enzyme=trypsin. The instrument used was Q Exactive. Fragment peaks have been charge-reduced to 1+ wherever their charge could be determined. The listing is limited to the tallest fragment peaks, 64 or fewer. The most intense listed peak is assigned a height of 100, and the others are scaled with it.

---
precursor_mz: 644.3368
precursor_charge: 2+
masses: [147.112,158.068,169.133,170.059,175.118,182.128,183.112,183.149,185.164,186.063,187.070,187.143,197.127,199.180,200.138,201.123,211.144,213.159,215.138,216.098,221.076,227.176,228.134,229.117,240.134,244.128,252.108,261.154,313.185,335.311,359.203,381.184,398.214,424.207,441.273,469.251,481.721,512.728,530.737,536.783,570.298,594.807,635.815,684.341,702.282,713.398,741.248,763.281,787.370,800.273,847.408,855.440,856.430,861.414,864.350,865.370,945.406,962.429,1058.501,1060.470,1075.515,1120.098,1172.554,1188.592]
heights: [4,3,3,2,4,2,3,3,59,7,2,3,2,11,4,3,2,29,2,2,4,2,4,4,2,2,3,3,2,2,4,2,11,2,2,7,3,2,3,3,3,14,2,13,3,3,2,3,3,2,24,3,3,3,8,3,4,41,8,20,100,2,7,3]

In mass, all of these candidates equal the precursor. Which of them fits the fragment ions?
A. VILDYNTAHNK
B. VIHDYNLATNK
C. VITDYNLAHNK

A, peptide VILDYNTAHNK. b and y ions that find a matching peak: 15 for A, 7 for B and 8 for C.

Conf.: 99%
What each peak is: y1 = 147.112; a2 = 185.164; internal-IL-CO = 199.180; internal-LD-CO = 201.123; b2 = 213.159; internal-NT = 216.098; internal-IL = 227.176; internal-LD = 229.117; y2-NH3 = 244.128; internal-HN = 252.108; y2 = 261.154; y3-NH3 = 381.184; y3 = 398.214; y7^2 = 424.207; b4 = 441.273; y4 = 469.251; y8^2 = 481.721; y5 = 570.298; y10^2 = 594.807; p-NH3^2 = 635.815; y6 = 684.341; y7 = 847.408; y8-NH3 = 945.406; y8 = 962.429; y9-NH3 = 1058.501; y9 = 1075.515; y10 = 1188.592